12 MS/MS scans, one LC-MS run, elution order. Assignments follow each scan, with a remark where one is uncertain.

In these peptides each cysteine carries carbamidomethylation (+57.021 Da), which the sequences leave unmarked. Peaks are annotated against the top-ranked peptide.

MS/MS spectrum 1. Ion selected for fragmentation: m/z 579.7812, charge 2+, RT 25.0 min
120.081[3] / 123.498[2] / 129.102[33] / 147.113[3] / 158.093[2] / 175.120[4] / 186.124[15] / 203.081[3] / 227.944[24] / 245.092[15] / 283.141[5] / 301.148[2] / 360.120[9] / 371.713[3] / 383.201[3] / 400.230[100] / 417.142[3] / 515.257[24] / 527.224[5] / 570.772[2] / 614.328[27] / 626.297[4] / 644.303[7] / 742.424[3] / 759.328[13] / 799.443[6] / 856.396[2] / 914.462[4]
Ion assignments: 120.081 = F immonium, 158.093 = y1-17, 175.120 = y1, 186.124 = int(GK), 245.092 = b2, 301.148 = int(DGK), 360.120 = b3, 371.713 = y7^2, 383.201 = y4-17, 400.230 = y4, 417.142 = b4, 515.257 = y5, 527.224 = b5-18, 570.772 = parent-18^2, 614.328 = y6, 626.297 = b6-18, 644.303 = b6, 742.424 = y7, 759.328 = b7, 799.443 = y8, 856.396 = b8, 914.462 = y9
Best candidate: FN(-nh3)DGKVDPAGR
ID confidence: 0.75

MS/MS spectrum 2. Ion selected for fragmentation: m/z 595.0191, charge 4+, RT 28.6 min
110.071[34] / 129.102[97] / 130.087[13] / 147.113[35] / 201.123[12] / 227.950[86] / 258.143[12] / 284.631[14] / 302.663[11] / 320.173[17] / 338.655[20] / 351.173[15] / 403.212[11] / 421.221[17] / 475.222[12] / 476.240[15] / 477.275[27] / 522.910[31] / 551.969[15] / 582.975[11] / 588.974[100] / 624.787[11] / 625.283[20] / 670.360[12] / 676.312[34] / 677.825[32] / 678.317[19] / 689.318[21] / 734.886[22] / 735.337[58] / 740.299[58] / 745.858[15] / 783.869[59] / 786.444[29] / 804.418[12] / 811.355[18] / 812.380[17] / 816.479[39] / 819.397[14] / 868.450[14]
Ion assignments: 129.102 = y1-18, 130.087 = y1-17, 147.113 = y1, 258.143 = y2-18, 284.631 = b4^2, 320.173 = b2, 403.212 = b3-18, 421.221 = b3, 522.910 = y12^3, 625.283 = b5, 676.312 = b6-64, 677.825 = y10^2, 735.337 = y11^2, 740.299 = b6, 783.869 = y12^2, 811.355 = b7, 819.397 = y13^2
Best candidate: RYTM(ox)GDAPDYDRSQW(ox)LNEK
ID confidence: 0.65

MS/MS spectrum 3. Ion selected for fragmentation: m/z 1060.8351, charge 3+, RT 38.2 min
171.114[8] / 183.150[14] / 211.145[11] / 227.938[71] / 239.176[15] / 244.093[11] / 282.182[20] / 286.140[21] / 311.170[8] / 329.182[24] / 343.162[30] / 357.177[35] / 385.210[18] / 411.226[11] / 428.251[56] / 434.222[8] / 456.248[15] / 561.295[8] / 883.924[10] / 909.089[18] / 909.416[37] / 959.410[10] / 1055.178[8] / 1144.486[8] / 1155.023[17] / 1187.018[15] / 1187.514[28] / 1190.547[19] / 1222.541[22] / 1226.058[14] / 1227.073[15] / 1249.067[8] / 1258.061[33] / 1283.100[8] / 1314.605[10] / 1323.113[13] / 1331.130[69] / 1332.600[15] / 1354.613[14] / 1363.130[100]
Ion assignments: 171.114 = b2, 244.093 = int(ADG), 282.182 = int(PLA), 286.140 = b3, 329.182 = y3-18, 343.162 = b4, 357.177 = int(DLQ), 428.251 = a5, 434.222 = y4, 456.248 = b5, 883.924 = y15^2, 1155.023 = y20-64^2, 1187.018 = y20^2, 1187.514 = y20^2 M+1, 1190.547 = y21-64^2, 1222.541 = y21^2, 1226.058 = y22-64^2, 1249.067 = y22-18^2, 1258.061 = y22^2, 1314.605 = y23^2, 1331.130 = y24-64^2, 1354.613 = y24-17^2, 1363.130 = y24^2
Best candidate: VADGLPLAASM(ox)QEDEQSGRDLQQYQSQ(deam)AK
ID confidence: 0.25
Lower-ranked matches: VADGLPLAASM(ox)QEDEQSGRDLQ(deam)QYQSQAK (confidence 0.20); VADGLPLAASM(ox)QEDEQSGRDLQQ(deam)YQSQAK (confidence 0.20); VADGLPLAASM(ox)QEDEQ(deam)SGRDLQQYQSQAK (confidence 0.15)

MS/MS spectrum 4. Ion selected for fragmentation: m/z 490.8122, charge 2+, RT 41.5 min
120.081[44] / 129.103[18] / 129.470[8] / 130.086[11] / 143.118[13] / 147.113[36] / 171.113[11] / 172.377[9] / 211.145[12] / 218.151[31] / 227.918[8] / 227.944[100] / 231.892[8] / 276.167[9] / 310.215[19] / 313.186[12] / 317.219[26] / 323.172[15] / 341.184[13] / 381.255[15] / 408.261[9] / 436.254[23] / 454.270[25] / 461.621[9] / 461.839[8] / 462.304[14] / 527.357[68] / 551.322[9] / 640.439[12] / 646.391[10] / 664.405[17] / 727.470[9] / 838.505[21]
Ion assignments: 129.103 = y1-18, 130.086 = y1-17, 143.118 = a2, 147.113 = y1, 171.113 = b2, 211.145 = int(LP), 218.151 = y2, 310.215 = int(PIV), 313.186 = a4, 317.219 = y3, 323.172 = b4-18, 341.184 = b4, 436.254 = b5-18, 454.270 = b5, 462.304 = y9^2, 527.357 = y5, 551.322 = b6, 640.439 = y6, 646.391 = b7-18, 664.405 = b7, 727.470 = y7
Best candidate: GLT(-h2o)SLPIVAK
ID confidence: 0.85

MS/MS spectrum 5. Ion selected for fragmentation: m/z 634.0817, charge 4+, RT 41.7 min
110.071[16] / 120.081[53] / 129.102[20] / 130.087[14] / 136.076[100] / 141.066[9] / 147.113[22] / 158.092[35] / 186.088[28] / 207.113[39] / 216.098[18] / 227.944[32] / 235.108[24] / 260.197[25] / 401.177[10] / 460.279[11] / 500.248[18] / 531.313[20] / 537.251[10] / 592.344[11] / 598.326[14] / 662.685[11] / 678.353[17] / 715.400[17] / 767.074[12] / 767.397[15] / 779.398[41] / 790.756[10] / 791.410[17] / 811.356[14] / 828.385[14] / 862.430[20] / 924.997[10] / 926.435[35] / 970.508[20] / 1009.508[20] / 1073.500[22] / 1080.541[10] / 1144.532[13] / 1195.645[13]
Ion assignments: 110.071 = H immonium, 120.081 = F immonium, 129.102 = y1-18, 130.087 = y1-17, 136.076 = Y immonium, 147.113 = y1, 186.088 = int(GGA), 207.113 = a2, 216.098 = int(NT), 235.108 = b2, 260.197 = y2, 592.344 = y6, 598.326 = y11^2, 662.685 = y17^3, 767.074 = y20^3, 790.756 = y21^3, 924.997 = y16^2, 970.508 = y9, 1195.645 = y11
Best candidate: YAAELHLVHW(kyn)NPKYNTFGGALK
ID confidence: 0.35

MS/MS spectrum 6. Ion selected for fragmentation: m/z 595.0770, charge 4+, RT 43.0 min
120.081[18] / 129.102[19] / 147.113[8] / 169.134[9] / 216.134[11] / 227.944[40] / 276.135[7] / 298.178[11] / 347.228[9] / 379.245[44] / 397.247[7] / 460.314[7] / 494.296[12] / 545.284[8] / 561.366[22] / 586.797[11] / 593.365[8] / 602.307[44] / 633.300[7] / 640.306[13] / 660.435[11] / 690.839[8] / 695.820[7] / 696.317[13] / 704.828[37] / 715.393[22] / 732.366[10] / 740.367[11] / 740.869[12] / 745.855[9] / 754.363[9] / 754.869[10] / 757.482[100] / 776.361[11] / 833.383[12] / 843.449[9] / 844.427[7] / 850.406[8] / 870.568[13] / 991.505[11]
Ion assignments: 120.081 = F immonium, 129.102 = y1-18, 147.113 = y1, 216.134 = b2, 298.178 = int(PVT), 347.228 = y3, 379.245 = y7^2, 460.314 = y4, 561.366 = y5, 640.306 = b12^2, 660.435 = y6, 695.820 = b13-18^2, 696.317 = b13-17^2, 704.828 = b13^2, 745.855 = b14-17^2, 754.363 = b14^2, 754.869 = b14^2 M+1, 757.482 = y7, 776.361 = b7, 833.383 = b8, 870.568 = y8
Best candidate: SKAAW(diox)EAGKFGNEVIPVTITVK
ID confidence: 0.80

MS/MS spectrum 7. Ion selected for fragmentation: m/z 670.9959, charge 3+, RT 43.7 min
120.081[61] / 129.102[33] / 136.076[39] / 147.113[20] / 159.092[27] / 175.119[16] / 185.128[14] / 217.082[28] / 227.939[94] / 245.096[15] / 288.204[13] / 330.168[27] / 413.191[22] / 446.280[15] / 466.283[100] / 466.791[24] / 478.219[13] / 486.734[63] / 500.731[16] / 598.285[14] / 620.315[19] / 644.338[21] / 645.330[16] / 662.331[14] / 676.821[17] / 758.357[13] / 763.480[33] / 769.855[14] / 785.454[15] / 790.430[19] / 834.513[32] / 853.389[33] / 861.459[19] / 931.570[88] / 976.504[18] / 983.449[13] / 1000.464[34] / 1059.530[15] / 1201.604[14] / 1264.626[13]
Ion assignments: 129.102 = y1-18, 147.113 = y1, 159.092 = W immonium, 217.082 = b2, 330.168 = b3, 620.315 = y5, 676.821 = y13^2, 769.855 = y14^2, 790.430 = y7, 861.459 = y8, 976.504 = y9, 1059.530 = y10-64, 1201.604 = y12-64
Best candidate: TDLAAWSAAM(ox)DAGLDAMRK picked at isotope +1
ID confidence: 0.90

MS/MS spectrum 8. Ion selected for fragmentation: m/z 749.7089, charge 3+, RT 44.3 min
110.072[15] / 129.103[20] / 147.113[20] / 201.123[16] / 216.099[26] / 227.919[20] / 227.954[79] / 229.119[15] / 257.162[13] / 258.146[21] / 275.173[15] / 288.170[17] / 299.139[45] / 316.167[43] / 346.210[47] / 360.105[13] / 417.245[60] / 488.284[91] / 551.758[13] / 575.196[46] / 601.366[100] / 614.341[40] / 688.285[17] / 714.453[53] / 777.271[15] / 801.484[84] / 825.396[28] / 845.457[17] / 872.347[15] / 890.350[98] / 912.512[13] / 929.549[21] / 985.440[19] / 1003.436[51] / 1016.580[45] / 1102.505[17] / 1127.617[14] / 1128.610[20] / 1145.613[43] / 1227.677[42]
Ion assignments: 129.103 = y1-18, 147.113 = y1, 201.123 = int(SI), 216.099 = int(SQ), 229.119 = int(DI), 257.162 = y2-18, 258.146 = y2-17, 275.173 = y2, 288.170 = a2, 316.167 = b2, 346.210 = y3, 360.105 = int(DED), 417.245 = y4, 488.284 = y5, 601.366 = y6, 614.341 = y12-17^2, 714.453 = y7, 801.484 = y8, 872.347 = b7-18, 890.350 = b7, 912.512 = y9-17, 929.549 = y9, 985.440 = b8-18, 1003.436 = b8, 1016.580 = y10, 1102.505 = b9, 1127.617 = y11-18, 1128.610 = y11-17, 1145.613 = y11, 1227.677 = y12-17
Best candidate: IW(ox)SQDEDIVESQSILAAAQK
ID confidence: 0.75

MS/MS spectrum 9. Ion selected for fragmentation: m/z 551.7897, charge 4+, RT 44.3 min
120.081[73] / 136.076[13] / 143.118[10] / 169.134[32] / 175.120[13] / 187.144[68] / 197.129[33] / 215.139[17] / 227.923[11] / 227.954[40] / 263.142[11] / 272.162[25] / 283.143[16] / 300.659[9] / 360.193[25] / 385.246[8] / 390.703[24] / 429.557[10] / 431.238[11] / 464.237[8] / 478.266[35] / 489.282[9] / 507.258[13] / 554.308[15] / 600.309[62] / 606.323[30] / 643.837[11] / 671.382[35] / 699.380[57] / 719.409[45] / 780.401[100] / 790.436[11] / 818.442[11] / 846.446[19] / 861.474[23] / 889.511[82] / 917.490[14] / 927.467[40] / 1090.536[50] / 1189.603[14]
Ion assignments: 120.081 = F immonium, 136.076 = Y immonium, 169.134 = int(PV-28), 175.120 = y1, 197.129 = int(PV), 263.142 = int(VY), 300.659 = b5^2, 360.193 = int(PVY), 390.703 = y6^2, 429.557 = y10^3, 464.237 = y7^2, 507.258 = int(PVYF), 554.308 = y4, 600.309 = b5, 643.837 = y10^2, 671.382 = a6, 699.380 = b6, 780.401 = y6, 846.446 = b7, 917.490 = b8, 927.467 = y7, 1090.536 = y8, 1189.603 = y9
Best candidate: IRDSQVFAPVYFPEELHR picked at isotope +1
ID confidence: 0.99

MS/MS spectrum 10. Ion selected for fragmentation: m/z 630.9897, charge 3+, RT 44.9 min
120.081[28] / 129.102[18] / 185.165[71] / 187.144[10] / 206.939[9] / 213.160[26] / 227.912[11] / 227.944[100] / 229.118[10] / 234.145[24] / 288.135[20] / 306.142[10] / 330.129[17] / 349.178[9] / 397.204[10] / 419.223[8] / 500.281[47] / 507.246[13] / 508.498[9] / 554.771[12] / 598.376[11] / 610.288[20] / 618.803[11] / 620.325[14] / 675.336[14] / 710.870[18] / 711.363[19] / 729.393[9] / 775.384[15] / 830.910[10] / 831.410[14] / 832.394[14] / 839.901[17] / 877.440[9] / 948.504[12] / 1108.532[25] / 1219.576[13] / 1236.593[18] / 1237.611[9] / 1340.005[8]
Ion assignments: 129.102 = y1-18, 185.165 = a2, 213.160 = b2, 229.118 = int(VE), 234.145 = y2, 330.129 = int(EEA), 349.178 = y3, 507.246 = y5, 554.771 = y10^2, 610.288 = y11-17^2, 618.803 = y11^2, 620.325 = y6, 675.336 = y12^2, 710.870 = y13^2, 775.384 = y14^2, 830.910 = y15-18^2, 831.410 = y15-18^2 M+1, 839.901 = y15^2, 948.504 = y9, 1108.532 = y10, 1219.576 = y11-17, 1236.593 = y11
Best candidate: LVEEAIQCAEKIASN(deam)SK
ID confidence: 0.98

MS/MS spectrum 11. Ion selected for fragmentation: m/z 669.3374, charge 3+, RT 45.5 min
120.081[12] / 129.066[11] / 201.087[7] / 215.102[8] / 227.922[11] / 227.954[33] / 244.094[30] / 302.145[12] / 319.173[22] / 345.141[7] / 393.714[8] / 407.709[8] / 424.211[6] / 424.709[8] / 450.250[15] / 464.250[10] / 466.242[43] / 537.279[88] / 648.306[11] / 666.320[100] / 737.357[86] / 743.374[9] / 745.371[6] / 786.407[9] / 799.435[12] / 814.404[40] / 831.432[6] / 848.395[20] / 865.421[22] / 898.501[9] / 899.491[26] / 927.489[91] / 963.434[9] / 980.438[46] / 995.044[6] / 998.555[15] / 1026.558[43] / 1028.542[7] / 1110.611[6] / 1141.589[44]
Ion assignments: 120.081 = F immonium, 129.066 = b2, 201.087 = int(EA), 215.102 = int(VD), 244.094 = b3, 302.145 = y3-17, 319.173 = y3, 345.141 = b4, 407.709 = b8^2, 424.211 = y8-18^2, 464.250 = b9^2, 466.242 = y4, 537.279 = y5, 648.306 = y6-18, 666.320 = y6, 737.357 = y7, 743.374 = b7, 786.407 = a8, 814.404 = b8, 831.432 = y15^2, 848.395 = y8-17, 865.421 = y8, 899.491 = a9, 927.489 = b9, 980.438 = y9, 1026.558 = b10, 1141.589 = b11
Best candidate: GADTIREALVDQAEAFSGR
ID confidence: 0.99

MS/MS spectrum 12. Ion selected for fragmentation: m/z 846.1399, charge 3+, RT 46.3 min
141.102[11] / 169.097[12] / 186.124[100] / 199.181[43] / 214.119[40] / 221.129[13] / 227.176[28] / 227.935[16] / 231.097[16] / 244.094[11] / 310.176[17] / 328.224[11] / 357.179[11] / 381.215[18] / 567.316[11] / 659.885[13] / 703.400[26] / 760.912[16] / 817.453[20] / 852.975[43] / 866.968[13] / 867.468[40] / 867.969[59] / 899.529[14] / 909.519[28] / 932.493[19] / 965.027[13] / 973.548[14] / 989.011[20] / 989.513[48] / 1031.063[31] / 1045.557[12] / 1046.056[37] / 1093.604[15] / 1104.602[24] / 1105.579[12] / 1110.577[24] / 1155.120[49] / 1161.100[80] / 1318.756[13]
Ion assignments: 199.181 = a2, 227.176 = b2, 328.224 = b3, 357.179 = int(DQL), 659.885 = y13^2, 703.400 = y14^2, 760.912 = y15^2, 817.453 = y16^2, 852.975 = y17^2, 899.529 = y9, 909.519 = y18^2, 965.027 = y19-17^2, 973.548 = y19^2, 1031.063 = y20^2, 1093.604 = y11, 1104.602 = y21^2, 1155.120 = y22^2, 1318.756 = y13
Best candidate: ILTFDQLALDSPKGHGTVLLSGPR picked at isotope +1
ID confidence: 0.99

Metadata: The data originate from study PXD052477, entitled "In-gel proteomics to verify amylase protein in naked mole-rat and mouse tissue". Organisms in this study: Mus musculus and Heterocephalus glaber. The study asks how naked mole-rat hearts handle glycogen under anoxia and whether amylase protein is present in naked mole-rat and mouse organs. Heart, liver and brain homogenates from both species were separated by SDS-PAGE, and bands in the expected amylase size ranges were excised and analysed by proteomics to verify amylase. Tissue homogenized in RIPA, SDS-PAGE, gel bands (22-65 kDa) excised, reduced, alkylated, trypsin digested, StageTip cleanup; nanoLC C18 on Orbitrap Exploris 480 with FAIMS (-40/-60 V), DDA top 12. Experimental condition: extract: in-gel tryptic digest. Digestion was done with trypsin. Instrument: Orbitrap Exploris 480, HCD.